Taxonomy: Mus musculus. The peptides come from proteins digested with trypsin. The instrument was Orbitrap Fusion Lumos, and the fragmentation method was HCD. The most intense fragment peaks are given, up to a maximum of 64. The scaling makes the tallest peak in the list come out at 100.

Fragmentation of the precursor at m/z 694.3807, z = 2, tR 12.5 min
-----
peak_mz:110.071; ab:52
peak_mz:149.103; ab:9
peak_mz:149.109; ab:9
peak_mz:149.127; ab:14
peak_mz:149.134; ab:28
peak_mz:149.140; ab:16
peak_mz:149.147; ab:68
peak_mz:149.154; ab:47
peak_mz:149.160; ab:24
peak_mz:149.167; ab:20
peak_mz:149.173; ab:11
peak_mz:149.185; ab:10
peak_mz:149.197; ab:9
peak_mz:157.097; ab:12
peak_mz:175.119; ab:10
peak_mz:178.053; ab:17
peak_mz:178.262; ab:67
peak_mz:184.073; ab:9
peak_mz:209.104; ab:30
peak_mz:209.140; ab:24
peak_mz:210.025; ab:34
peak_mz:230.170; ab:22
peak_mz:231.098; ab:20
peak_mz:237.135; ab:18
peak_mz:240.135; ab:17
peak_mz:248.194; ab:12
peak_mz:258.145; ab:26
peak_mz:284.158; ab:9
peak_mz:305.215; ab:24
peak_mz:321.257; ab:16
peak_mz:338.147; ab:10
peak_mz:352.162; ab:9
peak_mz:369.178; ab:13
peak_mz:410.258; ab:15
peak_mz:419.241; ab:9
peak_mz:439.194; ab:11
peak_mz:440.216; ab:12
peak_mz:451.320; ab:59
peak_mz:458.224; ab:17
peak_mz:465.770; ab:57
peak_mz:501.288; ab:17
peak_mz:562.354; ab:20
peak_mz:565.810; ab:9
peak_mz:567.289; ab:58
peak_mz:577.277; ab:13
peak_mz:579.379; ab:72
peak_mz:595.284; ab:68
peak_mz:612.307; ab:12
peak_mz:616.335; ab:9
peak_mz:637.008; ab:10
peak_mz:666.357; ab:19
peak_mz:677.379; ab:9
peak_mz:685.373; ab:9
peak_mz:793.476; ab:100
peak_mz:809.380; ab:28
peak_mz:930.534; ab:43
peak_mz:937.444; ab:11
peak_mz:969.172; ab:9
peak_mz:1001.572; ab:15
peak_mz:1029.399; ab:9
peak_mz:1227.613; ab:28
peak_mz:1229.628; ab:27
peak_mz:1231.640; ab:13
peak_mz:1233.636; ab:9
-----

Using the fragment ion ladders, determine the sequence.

A neutral mass of 1386.747 Da follows from the precursor at m/z 694.3807 with charge 2+.

y series, C-terminal end first, starting from the mass of water plus a proton (19.018):
y1 451.320: +432.302 = K(+304.21)
y2 579.379: +128.059 = Q
y4 793.476: +214.097 = a mass that would fit D + V
y5 930.534: +137.058 = H
y6 1001.572: +71.038 = A
Interval from the last y ion to the full peptide (MH+): 386.18 = a gap, not read here

Starting from a proton (1.007), the b series reads from the N-terminus:
b? 157.097: +156.090 = a mass that would fit R, or G + V
b? 258.145: +101.048 = T
b? 458.224: +200.079 = a mass that would fit A + E
b? 595.284: +137.060 = H
b? 809.380: +214.096 = a mass that would fit D + V
b? 937.444: +128.064 = Q
Step from the final b ion to the whole peptide (MH+ - H2O): 432.30 = K(+304.21)

Given the precursor mass, the b ion at 258.145 and the y ion at 1001.572 break bonds that are 129.04 apart: E

So far the sequence reads {156.090}TEAH{214.096}QK(tmtpro), with masses in place of the unread parts.

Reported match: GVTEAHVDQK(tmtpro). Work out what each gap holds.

156.090 Da is GV, whose residues add up to 156.090.
214.096 Da is VD, whose residues add up to 214.095.
The peptide's calculated mass is 1386.743 Da.

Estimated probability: 99%
Ions assigned: 451.320 [y1], 579.379 [y2], 793.476 [y4], 930.534 [y5], 465.770 [y5(2+)], 1001.572 [y6], 501.288 [y6(2+)], 565.810 [y7(2+)], 616.335 [y8(2+)], 157.097 [b2], 258.145 [b3], 458.224 [b5], 595.284 [b6], 809.380 [b8], 937.444 [b9], 562.354 [y2-17], 677.379 [y3-17], 240.135 [b3-18], 369.178 [b4-18], 440.216 [b5-18], 577.277 [b6-18], 567.289 [a6], 685.373 [precursor-18(2+)], 209.104 [AH internal], 209.140 [HV-28 internal], 231.098 [TE internal], 237.135 [HV internal], 338.147 [EAH internal], 352.162 [HVD internal], 439.194 [TEAH internal], 110.071 [immonium H], 305.215 [cleaved tag]